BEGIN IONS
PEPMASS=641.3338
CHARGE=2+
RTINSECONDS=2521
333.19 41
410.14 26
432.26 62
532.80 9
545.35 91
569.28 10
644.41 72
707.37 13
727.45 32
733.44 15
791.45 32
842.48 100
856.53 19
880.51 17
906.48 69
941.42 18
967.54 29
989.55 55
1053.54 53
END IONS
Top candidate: DLFDM(ox)VIVSAR
Reliability: secure
Molecular formula: C56H92N14O18S | Precursor error: +7.5 ppm | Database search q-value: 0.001 | Residues the ladder does not order: D1-L2, V6-I7, V8-R11
Explained peaks:
* 432.26 = y4
* 644.41 = y6 +VI
* 791.45 = y7 +M(ox)
* 906.48 = y8 +D
* 1053.54 = y9 +F
* 727.45 = y7-CH4SO
* 842.48 = y8-CH4SO
* 989.55 = y9-CH4SO
* 410.14 = FDM(ox) internal

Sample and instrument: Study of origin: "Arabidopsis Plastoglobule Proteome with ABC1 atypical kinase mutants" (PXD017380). Species sampled: Arabidopsis thaliana. Sample conditions: strain: Col-0; time: 2.5 weeks growth; medium: soil, 16 hour photoperiod. Proteins were subjected to digestion with trypsin. The measurements were made on Q Exactive.